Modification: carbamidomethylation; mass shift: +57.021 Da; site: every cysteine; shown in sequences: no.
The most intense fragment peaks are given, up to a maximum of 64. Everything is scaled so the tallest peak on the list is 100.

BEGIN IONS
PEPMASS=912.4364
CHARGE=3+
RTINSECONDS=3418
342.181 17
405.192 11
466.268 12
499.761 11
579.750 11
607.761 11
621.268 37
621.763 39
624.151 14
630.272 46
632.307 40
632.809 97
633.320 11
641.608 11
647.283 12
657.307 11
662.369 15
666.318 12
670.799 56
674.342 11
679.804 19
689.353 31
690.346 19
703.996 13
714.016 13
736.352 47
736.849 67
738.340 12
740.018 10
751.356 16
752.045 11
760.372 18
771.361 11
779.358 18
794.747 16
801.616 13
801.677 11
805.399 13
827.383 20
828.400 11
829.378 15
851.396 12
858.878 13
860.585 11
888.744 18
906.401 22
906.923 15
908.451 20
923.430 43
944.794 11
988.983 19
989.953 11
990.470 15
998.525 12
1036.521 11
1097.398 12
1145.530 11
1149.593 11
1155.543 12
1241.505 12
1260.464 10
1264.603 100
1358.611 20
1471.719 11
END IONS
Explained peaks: {"y5": 632.307, "y6 +Q": 760.372, "y7 +Y": 923.430, "y8 +L": 1036.521, "y10 +PM": 1264.603, "y10++": 632.809, "y11++ +L": 689.353, "b6": 827.383, "b9++ +SED": 579.750, "b10++ +T": 630.272, "b11 +V": 1358.611, "b11++": 679.804, "b12++ +L": 736.352, "b15++ +PML": 906.923, "y7-NH3": 906.401, "b6-H2O++": 405.192, "b10-H2O": 1241.505, "b10-H2O++": 621.268, "b10-NH3++": 621.763, "b11-H2O++": 670.799, "b12++ iso1": 736.849}
Likeliest peptide: RYTCFVSEDTVLPMLYQPDCIK (fairly high)
Modified residues: only the fixed ones; Elemental formula: C121H187N29O37S3; Calculated monoisotopic mass: 2734.2805 Da; Mass error: +2.5 ppm; Explained intensity: 58%; Backbone bonds with an ion: 9 of 21; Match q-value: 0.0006; Neutral mass: 2734.287 Da; Order not shown by the fragments: R1-V6, S7-D9, P13-M14, P18-K22

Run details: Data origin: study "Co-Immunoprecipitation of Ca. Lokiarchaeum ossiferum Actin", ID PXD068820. The sample originates from Candidatus Lokiarchaeum ossiferum. Recorded for this sample: material: formaldehyde-crosslinked cell lysate; treatment: IgG beads (control); extract: immunoprecipitation, on-bead digest. Proteolysis was carried out with trypsin. The instrument was timsTOF HT.